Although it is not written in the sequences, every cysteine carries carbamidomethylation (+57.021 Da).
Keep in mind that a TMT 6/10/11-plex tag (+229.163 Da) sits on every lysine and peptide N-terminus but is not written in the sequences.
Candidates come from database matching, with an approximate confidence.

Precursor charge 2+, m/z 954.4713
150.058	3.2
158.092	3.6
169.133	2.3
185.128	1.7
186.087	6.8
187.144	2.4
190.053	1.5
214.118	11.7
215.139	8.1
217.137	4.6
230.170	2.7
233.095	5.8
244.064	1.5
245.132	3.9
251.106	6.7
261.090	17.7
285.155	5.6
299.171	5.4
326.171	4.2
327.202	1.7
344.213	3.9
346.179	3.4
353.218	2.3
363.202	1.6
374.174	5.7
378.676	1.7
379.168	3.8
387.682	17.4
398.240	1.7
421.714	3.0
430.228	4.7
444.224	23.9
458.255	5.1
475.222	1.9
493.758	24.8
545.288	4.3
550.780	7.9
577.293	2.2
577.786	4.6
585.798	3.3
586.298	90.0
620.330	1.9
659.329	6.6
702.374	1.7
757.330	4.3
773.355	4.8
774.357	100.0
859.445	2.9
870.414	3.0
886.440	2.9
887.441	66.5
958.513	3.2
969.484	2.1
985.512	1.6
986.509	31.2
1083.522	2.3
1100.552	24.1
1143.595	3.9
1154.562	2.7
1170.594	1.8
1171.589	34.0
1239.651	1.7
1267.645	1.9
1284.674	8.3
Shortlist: {"NNSNDIVNAIMELTM": "99%"}
Mods: only the fixed ones; Error: -2.7 ppm; Cleavages seen: 12 of 14; Stretches of unproven order: M11-L13
Fragment annotation: 150.06 y1, 158.09 int. NA-CO, 185.13 int. AI, 186.09 int. NA, 187.14 int. LT-CO, 214.12 int. VN, 215.14 int. LT, 217.14 int. IM-CO, 230.17 cleaved tag, 233.10 y2-H2O, 245.13 int. IM, 251.11 y2, 261.09 int. ME, 285.16 int. VNA, 299.17 int. NAI, 327.20 int. IVN, 344.21 b1, 346.18 y3-H2O, 374.17 int. IME, 398.24 int. IVNA, 458.26 b2, 475.22 y4-H2O, 545.29 b3, 659.33 b4, 757.33 b5-NH3, 774.36 b5, 859.45 a6, 870.41 b6-NH3, 887.44 b6, 958.51 a7, 969.48 b7-NH3, 986.51 b7, 1083.52 b8-NH3, 1100.55 b8, 1143.60 a9, 1154.56 b9-NH3, 1171.59 b9, 1267.65 b10-NH3, 1284.67 b10

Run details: The analysed material came from Homo sapiens. Protein digestion was performed with trypsin. MS instrument: Q Exactive | fragmentation: HCD.